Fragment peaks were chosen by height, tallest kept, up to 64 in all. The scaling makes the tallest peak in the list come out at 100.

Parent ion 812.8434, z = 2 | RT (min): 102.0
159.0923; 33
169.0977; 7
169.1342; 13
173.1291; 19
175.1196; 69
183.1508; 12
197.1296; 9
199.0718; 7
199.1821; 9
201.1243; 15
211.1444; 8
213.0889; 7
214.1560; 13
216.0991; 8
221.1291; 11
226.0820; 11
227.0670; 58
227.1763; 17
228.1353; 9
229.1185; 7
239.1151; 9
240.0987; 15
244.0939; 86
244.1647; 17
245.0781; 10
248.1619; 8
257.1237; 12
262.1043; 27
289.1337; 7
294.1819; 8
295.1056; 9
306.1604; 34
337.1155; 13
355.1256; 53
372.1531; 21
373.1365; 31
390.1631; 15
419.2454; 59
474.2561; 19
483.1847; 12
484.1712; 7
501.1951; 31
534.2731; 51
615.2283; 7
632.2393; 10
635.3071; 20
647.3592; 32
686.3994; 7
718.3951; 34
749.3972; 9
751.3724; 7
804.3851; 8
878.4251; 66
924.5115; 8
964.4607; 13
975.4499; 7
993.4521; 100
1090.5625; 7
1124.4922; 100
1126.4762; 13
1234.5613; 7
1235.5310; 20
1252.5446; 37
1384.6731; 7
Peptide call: (+42.01)-SDQQMDC(+57.02)ALDLMR
Estimated confidence: 99%
Share of listed intensity explained: 69%
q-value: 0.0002
Species: Bombyx mori
Order taken from the database: S1-D2
Fragment annotation:
159.0923; 33 = ?
169.0977; 7 = ?
169.1342; 13 = ?
173.1291; 19 = ?
175.1196; 69 = y1
183.1508; 12 = ?
197.1296; 9 = ?
199.0718; 7 = ?
199.1821; 9 = ?
201.1243; 15 = internal LD-CO
211.1444; 8 = ?
213.0889; 7 = ?
214.1560; 13 = ?
216.0991; 8 = internal DQ-CO
221.1291; 11 = ?
226.0820; 11 = ?
227.0670; 58 = b2-H2O
227.1763; 17 = ?
228.1353; 9 = ?
229.1185; 7 = internal LD
239.1151; 9 = ?
240.0987; 15 = ?
244.0939; 86 = internal DQ
244.1647; 17 = ?
245.0781; 10 = b2
248.1619; 8 = ?
257.1237; 12 = internal QQ
262.1043; 27 = ?
289.1337; 7 = y2-NH3
294.1819; 8 = ?
295.1056; 9 = ?
306.1604; 34 = y2
337.1155; 13 = ?
355.1256; 53 = b3-H2O
372.1531; 21 = internal DQQ
373.1365; 31 = b3
390.1631; 15 = ?
419.2454; 59 = y3
474.2561; 19 = ?
483.1847; 12 = b4-H2O
484.1712; 7 = b4-NH3
501.1951; 31 = b4
534.2731; 51 = y4
615.2283; 7 = ?
632.2393; 10 = b5
635.3071; 20 = ?
647.3592; 32 = y5
686.3994; 7 = ?
718.3951; 34 = y6
749.3972; 9 = ?
751.3724; 7 = ?
804.3851; 8 = ?
878.4251; 66 = y7
924.5115; 8 = ?
964.4607; 13 = ?
975.4499; 7 = y8-H2O
993.4521; 100 = y8
1090.5625; 7 = ?
1124.4922; 100 = y9
1126.4762; 13 = ?
1234.5613; 7 = ?
1235.5310; 20 = y10-NH3
1252.5446; 37 = y10
1384.6731; 7 = ?

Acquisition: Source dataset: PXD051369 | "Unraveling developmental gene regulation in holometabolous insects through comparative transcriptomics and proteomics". The sample was sourced from Bombyx mori. Recorded for this sample: material: whole animal; time: pupa, day 3 post-pupation; stage: pupa. The proteins had been digested by trypsin. Which instrument and fragmentation? Orbitrap Exploris 480 and HCD.